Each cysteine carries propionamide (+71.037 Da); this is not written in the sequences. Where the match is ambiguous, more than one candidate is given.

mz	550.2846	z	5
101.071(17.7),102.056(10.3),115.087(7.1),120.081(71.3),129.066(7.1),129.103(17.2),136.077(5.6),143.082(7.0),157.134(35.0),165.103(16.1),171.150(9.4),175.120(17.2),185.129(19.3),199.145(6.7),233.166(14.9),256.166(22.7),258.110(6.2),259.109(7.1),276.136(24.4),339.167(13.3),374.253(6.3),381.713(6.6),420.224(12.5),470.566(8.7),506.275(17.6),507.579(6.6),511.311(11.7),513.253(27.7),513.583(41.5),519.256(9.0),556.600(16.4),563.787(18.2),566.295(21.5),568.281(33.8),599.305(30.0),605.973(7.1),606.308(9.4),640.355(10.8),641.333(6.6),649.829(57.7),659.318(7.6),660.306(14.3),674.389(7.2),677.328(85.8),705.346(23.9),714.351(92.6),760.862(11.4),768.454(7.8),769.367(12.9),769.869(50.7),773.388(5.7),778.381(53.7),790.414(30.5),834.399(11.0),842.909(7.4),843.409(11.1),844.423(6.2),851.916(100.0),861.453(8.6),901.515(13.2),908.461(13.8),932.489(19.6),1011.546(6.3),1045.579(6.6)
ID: KAGYEQIAAIFQETADNEKEHAKR, probability 99%
Mods: none | Formula: C119H187N35O40 | Calculated mass: 2746.3675 Da | Cleavages seen: 17 of 23 | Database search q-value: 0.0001 | Source protein: Rubrerythrin (SAMN02745219_03239, A0A1M6LTK3) | Residues: 36-59 | Stretches of unproven order: K1-Y4, E5-Q6, N17-E18, A22-K23
Fragment matches: 101.071 immonium Q | 102.056 immonium E | 115.087 int(AA-CO) | 120.081 immonium F | 129.066 int(AG) | 136.077 immonium Y | 143.082 int(AA) | 157.134 int(IA-CO) | 175.120 y1+ | 185.129 int(IA) | 256.166 int(IAA) | 258.110 int(EQ) | 276.136 int(FQ) | 339.167 b6++ | 374.253 y3+ | 420.224 b4+ | 506.275 y8++ | 511.311 y4+ | 519.256 y13+++ | 563.787 y9++ | 568.281 y14+++ | 599.305 y10++ | 605.973 y15+++ | 606.308 y15+++ iso1 | 640.355 y5+ | 649.829 y11++ | 659.318 b6-H2O+ | 660.306 b6-NH3+ | 677.328 b6+ | 705.346 y12-H2O++ | 714.351 y12++ | 768.454 y6+ | 769.869 y13-NH3++ | 773.388 b7-NH3+ | 778.381 y13++ | 790.414 b7+ | 842.909 y14-H2O++ | 843.409 y14-NH3++ | 844.423 b8-NH3+ | 851.916 y14++ | 861.453 b8+ | 908.461 y15++ | 932.489 b9+ | 1011.546 y8+ | 1045.579 b10+

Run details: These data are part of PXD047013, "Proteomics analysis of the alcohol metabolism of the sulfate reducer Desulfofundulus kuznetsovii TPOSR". Sample origin: Desulfofundulus sp. TPOSR. Recorded for this sample: strain: TPOSR (DSM 110707); genome: GCF_011393055.1; material: cells; treatment: lactate (20 mM) as electron donor; time: mid-exponential phase. Enzyme: trypsin. MS instrument: Orbitrap Exploris 480 | fragmentation: HCD.